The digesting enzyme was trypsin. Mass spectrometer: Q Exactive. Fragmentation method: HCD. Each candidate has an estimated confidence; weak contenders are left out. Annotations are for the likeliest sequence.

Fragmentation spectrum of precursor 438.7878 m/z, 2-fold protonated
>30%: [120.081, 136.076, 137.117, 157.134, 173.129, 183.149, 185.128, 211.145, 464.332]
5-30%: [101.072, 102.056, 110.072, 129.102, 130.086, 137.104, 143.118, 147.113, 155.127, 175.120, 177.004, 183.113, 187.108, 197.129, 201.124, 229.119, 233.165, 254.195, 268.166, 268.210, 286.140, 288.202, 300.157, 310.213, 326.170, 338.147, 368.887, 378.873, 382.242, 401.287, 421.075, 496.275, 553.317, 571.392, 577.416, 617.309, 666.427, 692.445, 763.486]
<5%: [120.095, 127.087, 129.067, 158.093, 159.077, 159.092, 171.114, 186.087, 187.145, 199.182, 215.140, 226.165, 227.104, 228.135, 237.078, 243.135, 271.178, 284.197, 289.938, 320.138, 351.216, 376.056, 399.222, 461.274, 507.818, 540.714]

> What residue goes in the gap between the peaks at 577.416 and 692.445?
With a residue mass of 115.027, aspartate (D) matches the gap of 115.029.

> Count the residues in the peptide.
Peptide length = 8 residues.

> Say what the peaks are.
y1 = 155.127, y2 = 254.195, y4 = 464.332, y5 = 577.416, y6 = 692.445, b2 = 185.128, b3 = 300.157, y1-H2O = 137.117, a2 = 157.134, internal-PLV = 310.213, internal-DIP = 326.170

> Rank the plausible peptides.
1) ALDIPLVK(+8.01) - 98%

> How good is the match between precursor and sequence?
+4.4 ppm, based on a calculated m/z of 438.7859.

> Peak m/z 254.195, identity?
mz=254.195; ion=y2; description=the last 2 residues (VK), charge 1+

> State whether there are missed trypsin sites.
Count: 0.

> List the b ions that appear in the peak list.
b2 and b3.